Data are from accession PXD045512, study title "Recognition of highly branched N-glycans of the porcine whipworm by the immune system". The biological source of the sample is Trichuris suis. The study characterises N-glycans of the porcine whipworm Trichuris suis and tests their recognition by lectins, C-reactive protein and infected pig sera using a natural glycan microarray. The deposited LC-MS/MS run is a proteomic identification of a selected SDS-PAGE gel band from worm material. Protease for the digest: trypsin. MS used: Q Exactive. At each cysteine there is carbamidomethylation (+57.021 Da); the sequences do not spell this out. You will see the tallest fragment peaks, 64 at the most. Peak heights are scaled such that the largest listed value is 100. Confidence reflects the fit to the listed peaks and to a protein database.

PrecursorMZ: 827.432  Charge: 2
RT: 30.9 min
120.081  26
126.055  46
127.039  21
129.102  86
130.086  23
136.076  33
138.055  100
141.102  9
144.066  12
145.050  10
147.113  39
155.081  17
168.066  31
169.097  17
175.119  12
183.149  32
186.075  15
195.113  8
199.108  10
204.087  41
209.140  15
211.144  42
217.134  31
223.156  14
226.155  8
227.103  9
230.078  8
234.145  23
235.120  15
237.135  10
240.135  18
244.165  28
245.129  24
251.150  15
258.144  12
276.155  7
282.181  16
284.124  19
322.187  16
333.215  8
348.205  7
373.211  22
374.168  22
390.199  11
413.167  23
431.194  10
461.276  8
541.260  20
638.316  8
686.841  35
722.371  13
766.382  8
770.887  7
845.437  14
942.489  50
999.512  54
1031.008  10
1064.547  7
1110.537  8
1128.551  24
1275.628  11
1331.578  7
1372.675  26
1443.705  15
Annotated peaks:
ion	m/z
y(1)	147.113
y(2)	234.145
y(3)	333.215
y(4)	461.276
y(8)	845.437
y(9)	942.489
y(10)	999.512
y(11)	1128.551
y(12)	1275.628
y(12)^2	638.316
y(13)	1372.675
y(13)^2	686.841
y(14)	1443.705
y(15)^2	770.887
b(2)	211.144
b(3)	282.181
b(11)	1064.547
y(1)-18	129.102
y(1)-17	130.086
y(11)-18	1110.537
a(2)	183.149
internal EGP	284.124
internal PFE	374.168
internal PFEG	431.194
immonium F	120.081
Putative peptide: LPAPFEGPPSAEQVSK
ID confidence: almost certain
Modified residues: none
Theoretical neutral mass: 1652.8410 Da
Observed mass: 1652.849 Da